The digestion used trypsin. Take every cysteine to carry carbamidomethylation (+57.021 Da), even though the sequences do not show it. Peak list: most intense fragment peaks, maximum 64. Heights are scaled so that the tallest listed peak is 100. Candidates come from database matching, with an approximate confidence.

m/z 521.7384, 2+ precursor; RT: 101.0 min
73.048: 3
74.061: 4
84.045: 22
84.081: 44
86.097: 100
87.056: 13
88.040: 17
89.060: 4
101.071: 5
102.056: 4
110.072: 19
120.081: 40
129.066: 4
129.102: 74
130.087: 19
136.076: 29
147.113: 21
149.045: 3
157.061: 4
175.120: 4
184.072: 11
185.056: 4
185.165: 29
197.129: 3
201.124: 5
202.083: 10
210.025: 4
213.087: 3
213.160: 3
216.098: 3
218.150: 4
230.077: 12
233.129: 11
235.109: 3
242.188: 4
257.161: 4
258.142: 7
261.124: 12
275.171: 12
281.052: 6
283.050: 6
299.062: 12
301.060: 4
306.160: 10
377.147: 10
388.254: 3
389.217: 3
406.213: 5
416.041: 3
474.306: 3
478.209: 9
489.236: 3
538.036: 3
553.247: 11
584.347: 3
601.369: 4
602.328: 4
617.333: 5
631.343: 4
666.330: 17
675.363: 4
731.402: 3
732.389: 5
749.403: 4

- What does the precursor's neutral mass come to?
  Neutral mass: 1041.462 Da; formula: (m/z − 1.00728) × 2.

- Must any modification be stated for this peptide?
  Yes, it carries oxidation on M5.

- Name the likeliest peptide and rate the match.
  1. NDFLM(+15.99)MGAK	high, 95%

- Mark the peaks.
  147.113: y1
218.150: y2
275.171: y3
406.213: y4
553.247: y5
666.330: y6
230.077: b2
377.147: b3
129.102: y1-18
130.087: y1-17
201.124: y2-17
257.161: y3-18
258.142: y3-17
749.403: y7-64
87.056: a1
202.083: a2
84.081: imm(K-17)
86.097: imm(L/I)
88.040: imm(D)
120.081: imm(F)

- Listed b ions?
  b2 and b3.

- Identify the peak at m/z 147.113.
  The identity of the m/z 147.113 peak is y1: the last residue (K), charge 1+.